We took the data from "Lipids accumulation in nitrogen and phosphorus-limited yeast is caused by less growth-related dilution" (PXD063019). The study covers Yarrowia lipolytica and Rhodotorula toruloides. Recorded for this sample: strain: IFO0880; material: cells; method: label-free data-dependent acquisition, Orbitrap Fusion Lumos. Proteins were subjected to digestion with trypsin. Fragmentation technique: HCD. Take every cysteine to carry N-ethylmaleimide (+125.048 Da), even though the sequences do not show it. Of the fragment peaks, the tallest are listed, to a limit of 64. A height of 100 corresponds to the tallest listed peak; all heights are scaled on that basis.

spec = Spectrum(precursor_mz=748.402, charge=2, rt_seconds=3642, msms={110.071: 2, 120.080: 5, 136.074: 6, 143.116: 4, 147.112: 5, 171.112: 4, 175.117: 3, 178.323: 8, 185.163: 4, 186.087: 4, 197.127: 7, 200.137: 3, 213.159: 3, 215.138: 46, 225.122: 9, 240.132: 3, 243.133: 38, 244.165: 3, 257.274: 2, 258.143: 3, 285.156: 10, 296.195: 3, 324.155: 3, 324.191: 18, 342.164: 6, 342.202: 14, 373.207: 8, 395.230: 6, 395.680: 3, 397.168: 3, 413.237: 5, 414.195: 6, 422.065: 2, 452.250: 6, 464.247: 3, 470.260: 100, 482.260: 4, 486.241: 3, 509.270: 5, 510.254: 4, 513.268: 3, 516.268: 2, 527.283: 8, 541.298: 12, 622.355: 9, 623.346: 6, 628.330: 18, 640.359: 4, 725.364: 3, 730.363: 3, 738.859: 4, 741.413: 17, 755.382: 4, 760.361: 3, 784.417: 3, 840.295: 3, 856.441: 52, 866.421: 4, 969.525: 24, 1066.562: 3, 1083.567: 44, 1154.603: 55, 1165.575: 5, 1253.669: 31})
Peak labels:
y1 +K: 147.11
y3 +PE: 373.21
y4 +P: 470.26
y5 +A: 541.30
y6 +S: 628.33
y7 +L: 741.41
y8 +D: 856.44
y9 +I: 969.53
y10 +N: 1083.57
y11 +A: 1154.60
y12 +V: 1253.67
b2 +EI: 243.13
b3 +V: 342.20
b4 +A: 413.24
b5 +N: 527.28
b6 +I: 640.36
y2-H2O: 258.14
y4-H2O: 452.25
b2-H2O: 225.12
b3-H2O: 324.19
b4-H2O: 395.23
b5-H2O: 509.27
b5-NH3: 510.25
b6-H2O: 622.36
b6-NH3: 623.35
a2: 215.14
int(VA-CO): 143.12
int(VA): 171.11
int(IV-CO): 185.16
int(AN): 186.09
int(IV): 213.16
int(VAN): 285.16
int(PPE): 324.16
int(ANID): 414.20
Candidate: EIVANIDLSAPPEK (99%)
Modifications: none; Matched intensity: 84%; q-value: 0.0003; Neutral mass: 1494.789 Da; Residues whose order the peaks leave open: E1-I2, P12-E13